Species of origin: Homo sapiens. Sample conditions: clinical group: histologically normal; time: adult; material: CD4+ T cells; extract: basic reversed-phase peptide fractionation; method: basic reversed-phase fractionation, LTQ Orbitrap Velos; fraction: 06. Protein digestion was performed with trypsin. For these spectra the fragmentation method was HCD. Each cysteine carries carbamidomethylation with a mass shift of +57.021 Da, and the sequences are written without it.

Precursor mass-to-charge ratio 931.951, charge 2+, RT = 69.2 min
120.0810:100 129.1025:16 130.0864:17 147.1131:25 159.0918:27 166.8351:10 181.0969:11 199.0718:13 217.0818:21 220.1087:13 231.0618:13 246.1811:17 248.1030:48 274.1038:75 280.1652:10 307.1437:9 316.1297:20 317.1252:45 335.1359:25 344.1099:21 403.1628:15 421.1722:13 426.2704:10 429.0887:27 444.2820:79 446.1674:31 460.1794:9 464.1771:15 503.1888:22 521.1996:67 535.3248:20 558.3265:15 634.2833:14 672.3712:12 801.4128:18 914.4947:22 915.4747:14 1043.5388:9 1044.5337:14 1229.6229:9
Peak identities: [(147.11, "y1 +K"), (246.18, "y2 +V"), (444.28, "y4 +PT"), (558.33, "y5 +N"), (672.37, "y6 +N"), (801.41, "y7 +E"), (914.49, "y8 +I"), (1043.54, "y9 +E"), (1229.62, "y10 +W"), (248.10, "b2 +[Carbamyl]-GF"), (335.14, "b3 +S"), (464.18, "b4 +E"), (521.20, "b5 +G"), (634.28, "b6 +L"), (129.10, "y1-H2O"), (130.09, "y1-NH3"), (426.27, "y4-H2O"), (317.13, "b3-H2O"), (446.17, "b4-H2O"), (503.19, "b5-H2O"), (220.11, "a2"), (307.14, "a3"), (199.07, "internal SE-H2O"), (217.08, "internal SE"), (274.10, "internal SEG"), (316.13, "internal WE"), (421.17, "internal FSEG"), (120.08, "Imm-F"), (159.09, "Imm-W")]
First choice: [Carbamyl]-GFSEGLWEIENNPTVK - confident, 99%
PTMs: carbamylation on the N-terminus
Elemental formula: C83H123N21O28
Matched intensity: 83%
Bonds covered: 13 of 15
Protein: Hepatoma-derived growth factor (HDGF, P51858)
Position in protein: 81-96
Organism: Homo sapiens
Residues whose order the peaks leave open: G1-F2, P13-T14